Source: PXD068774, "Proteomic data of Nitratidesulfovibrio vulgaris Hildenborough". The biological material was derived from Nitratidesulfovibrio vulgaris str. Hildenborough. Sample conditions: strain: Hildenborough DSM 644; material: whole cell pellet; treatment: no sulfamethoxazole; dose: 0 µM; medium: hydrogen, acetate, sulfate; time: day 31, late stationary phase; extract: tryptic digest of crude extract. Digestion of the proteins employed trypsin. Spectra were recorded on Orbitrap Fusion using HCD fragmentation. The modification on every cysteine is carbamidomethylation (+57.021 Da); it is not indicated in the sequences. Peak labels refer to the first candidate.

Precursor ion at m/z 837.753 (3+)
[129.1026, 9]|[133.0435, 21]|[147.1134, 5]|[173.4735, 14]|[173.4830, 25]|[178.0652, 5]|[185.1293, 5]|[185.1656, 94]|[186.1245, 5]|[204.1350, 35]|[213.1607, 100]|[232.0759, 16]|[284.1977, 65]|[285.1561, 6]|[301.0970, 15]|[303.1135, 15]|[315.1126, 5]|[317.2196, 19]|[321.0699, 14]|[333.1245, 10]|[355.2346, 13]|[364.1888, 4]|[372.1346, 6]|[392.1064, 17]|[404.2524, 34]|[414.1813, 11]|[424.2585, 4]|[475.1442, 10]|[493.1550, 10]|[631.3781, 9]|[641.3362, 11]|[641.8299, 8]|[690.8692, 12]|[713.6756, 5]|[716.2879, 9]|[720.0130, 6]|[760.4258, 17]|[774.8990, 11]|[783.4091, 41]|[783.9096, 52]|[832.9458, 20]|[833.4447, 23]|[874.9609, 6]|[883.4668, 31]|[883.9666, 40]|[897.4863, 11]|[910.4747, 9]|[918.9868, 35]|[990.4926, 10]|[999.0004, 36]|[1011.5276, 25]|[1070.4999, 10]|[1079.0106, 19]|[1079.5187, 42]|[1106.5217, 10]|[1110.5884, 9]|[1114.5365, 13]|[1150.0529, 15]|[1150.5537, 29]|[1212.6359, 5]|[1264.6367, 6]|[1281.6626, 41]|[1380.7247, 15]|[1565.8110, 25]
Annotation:
| m/z | ion |
|---|---|
| 147.1134 | y1 +K |
| 204.1350 | y2 +G |
| 317.2196 | y3 +L |
| 404.2524 | y4 +S |
| 631.3781 | y6 +NI |
| 760.4258 | y7 +E |
| 897.4863 | y8 +H |
| 1011.5276 | y9 +N |
| 1110.5884 | y10 +V |
| 1281.6626 | y12 +GN |
| 641.3362 | y12 2+ |
| 1380.7247 | y13 +V |
| 690.8692 | y13 2+ |
| 1565.8110 | y15 +GQ |
| 783.4091 | y15 2+ |
| 832.9458 | y16 2+ +V |
| 883.4668 | y17 2+ +T |
| 918.9868 | y18 2+ +A |
| 999.0004 | y19 2+ +C |
| 1079.0106 | y20 2+ +C |
| 1114.5365 | y21 2+ +A |
| 1150.0529 | y22 2+ +A |
| 213.1607 | b2 +VL |
| 284.1977 | b3 +A |
| 355.2346 | b4 +A |
| 129.1026 | y1-H2O |
| 186.1245 | y2-H2O |
| 1264.6367 | y12-NH3 |
| 774.8990 | y15-NH3 2+ |
| 874.9609 | y17-NH3 2+ |
| 910.4747 | y18-NH3 2+ |
| 990.4926 | y19-NH3 2+ |
| 1070.4999 | y20-NH3 2+ |
| 185.1656 | a2 |
| 185.1293 | LA internal |
| 232.0759 | AC internal |
| 285.1561 | VGQ internal |
| 303.1135 | AAC internal |
| 315.1126 | CAT-H2O internal |
| 321.0699 | CC internal |
| 333.1245 | CAT internal |
| 392.1064 | ACC internal |
| 493.1550 | CCAT internal |
| 133.0435 | immonium C(cam) |
| 783.9096 | y15 2+ isotope |
| 833.4447 | y16 2+ isotope |
| 883.9666 | y17 2+ isotope |
| 1079.5187 | y20 2+ isotope |
| 1150.5537 | y22 2+ isotope |
Candidates:
#1 VLAACCATVGQVGNVNHENISLGK (very high, 99%)
Chemical formula: C104H175N33O35S2
Cleavages seen: 19 of 23
Neutral mass: 2510.237 Da